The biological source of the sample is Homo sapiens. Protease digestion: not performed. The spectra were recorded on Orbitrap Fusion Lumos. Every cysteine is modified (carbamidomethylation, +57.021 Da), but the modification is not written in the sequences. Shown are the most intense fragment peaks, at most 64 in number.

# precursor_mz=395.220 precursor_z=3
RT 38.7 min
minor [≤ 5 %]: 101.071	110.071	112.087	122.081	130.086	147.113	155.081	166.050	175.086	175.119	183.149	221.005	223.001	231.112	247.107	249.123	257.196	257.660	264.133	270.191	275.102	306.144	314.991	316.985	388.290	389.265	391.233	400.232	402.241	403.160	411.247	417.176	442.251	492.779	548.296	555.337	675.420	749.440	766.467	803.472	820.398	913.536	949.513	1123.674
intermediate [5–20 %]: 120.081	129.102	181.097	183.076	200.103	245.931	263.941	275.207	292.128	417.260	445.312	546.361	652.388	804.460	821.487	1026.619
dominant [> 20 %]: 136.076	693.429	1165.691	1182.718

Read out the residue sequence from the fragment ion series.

The precursor has m/z 395.220 and charge 3+, which gives a neutral mass of 1182.638 Da.

y series read C-terminus first; origin at water plus a proton (19.018):
y1 147.113: +128.095 = K
y2 275.207: +128.094 = K
y3 388.290: +113.083 = L/I
y4 445.312: +57.022 = G
y5 546.361: +101.049 = T
y6 693.429: +147.068 = F
y7 821.487: +128.058 = Q
Subtracting the last y ion from MH+: 362.16 = residues not identified by this step

Together the steps give [362.16 Da]QFTGLKK, with each open stretch written as its mass. L = Leu or Ile.

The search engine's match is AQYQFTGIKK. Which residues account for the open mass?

- AQY: calculated 362.159, observed 362.16
The peptide's calculated mass is 1182.640 Da.

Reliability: 0.99
Peak labels:
  693.429 y6
  136.076 imm. Y
  129.102 y1-H2O
  804.460 y7-NH3
  120.081 imm. F
  445.312 y4
  546.361 y5
  200.103 b2
  275.207 y2
  183.076 b2-NH3
  821.487 y7
  147.113 y1
  548.296 y9-NH3²⁺
  130.086 y1-NH3
  101.071 imm. Q
  402.241 y7-H2O²⁺
  675.420 y6-H2O
  388.290 y3
  803.472 y7-H2O
  257.196 y2-H2O
  492.779 y8²⁺
  306.144 internal-FTG
  411.247 y7²⁺
Probable second peptide in the scan: RLFPPLRQR [z=3] - y1 175.119, b2 270.191, b3 417.260, y6 766.467, y7 913.536, y8 1026.619